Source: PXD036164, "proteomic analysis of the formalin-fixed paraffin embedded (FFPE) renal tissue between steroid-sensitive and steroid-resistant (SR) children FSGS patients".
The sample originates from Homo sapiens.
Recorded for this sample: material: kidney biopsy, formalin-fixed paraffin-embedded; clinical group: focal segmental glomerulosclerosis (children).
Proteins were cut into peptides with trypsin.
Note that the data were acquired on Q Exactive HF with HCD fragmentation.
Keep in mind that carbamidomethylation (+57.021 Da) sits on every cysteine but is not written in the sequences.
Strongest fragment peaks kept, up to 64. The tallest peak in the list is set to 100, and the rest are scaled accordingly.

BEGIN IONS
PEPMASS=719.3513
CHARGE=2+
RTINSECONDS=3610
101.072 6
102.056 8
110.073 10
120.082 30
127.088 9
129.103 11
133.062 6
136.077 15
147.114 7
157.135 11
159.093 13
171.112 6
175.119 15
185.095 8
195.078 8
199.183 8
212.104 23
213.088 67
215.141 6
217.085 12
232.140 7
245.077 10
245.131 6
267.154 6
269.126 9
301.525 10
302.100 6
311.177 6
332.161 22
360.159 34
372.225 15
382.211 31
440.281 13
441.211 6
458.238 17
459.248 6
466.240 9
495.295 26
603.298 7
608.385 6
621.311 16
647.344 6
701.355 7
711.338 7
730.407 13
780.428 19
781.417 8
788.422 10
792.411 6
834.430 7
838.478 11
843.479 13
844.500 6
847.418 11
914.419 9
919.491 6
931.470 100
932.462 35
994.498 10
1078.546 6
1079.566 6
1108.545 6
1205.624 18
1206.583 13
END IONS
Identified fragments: 175.119 = y1, 458.238 = y4, 621.311 = y5, 834.430 = y7, 931.470 = y8, 466.240 = y8 2+, 1078.546 = y9, 213.088 = b2, 360.159 = b3, 441.211 = y4-NH3, 603.298 = y5-H2O, 195.078 = b2-H2O, 185.095 = a2, 332.161 = a3, 212.104 = internal-PN, 245.131 = internal-PF, 311.177 = internal-PNV, 102.056 = imm(E), 120.082 = imm(F), 136.077 = imm(Y)
Rank 1: (+27.99)-SPFFPNVYPGER (prob. 85%)
Precursor error: +10.8 ppm; Intensity explained: 47%; Protein: Cubilin (CUBN, O60494); Position in protein: 829-840; Neutral mass: 1436.688 Da